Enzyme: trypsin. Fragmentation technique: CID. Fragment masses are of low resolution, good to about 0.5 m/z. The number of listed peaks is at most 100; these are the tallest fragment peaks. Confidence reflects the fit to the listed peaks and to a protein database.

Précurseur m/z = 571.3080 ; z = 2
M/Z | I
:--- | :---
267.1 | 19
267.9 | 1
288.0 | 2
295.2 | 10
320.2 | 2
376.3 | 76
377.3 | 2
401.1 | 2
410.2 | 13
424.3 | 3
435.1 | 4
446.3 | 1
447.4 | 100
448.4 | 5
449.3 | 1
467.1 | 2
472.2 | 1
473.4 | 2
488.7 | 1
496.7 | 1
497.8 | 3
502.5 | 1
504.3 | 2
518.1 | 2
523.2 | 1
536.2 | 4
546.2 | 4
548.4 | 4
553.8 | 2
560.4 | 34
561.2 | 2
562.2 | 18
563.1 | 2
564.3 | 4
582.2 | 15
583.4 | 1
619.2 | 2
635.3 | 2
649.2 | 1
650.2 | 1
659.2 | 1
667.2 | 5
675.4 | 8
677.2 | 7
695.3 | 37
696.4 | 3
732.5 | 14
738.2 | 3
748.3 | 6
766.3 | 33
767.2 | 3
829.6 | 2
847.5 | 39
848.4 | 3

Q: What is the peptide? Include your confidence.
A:
- FFDGDLAK[TMT6plex] [secure]

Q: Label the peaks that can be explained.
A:
y(2)+ 447.4
y(1)+ 376.3
y(6)+ 847.5
b(6)+ 695.3
y(3)+ 560.4
b(7)+ 766.3
a(2)+ 267.1
parent-H2O++ 562.2
b(5)+ 582.2
y(5)+ 732.5
b(3)+ 410.2
b(2)+ 295.2
y(4)+ 675.4
b(6)-H2O+ 677.2
b(7)-H2O+ 748.3
y(2)+ isotope 448.4
b(5)-H2O+ 564.3
b(7)+ isotope 767.2
y(7)++ 497.8
b(6)+ isotope 696.4
y(6)+ isotope 848.4
y(6)++ 424.3
y(1)+ isotope 377.3

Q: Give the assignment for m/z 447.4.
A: The peak at m/z 447.4 is the ion y(2)+, which here means the last 2 residues (AK), charge 1+.

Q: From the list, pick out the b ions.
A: b2, b3, b5, b6 and b7.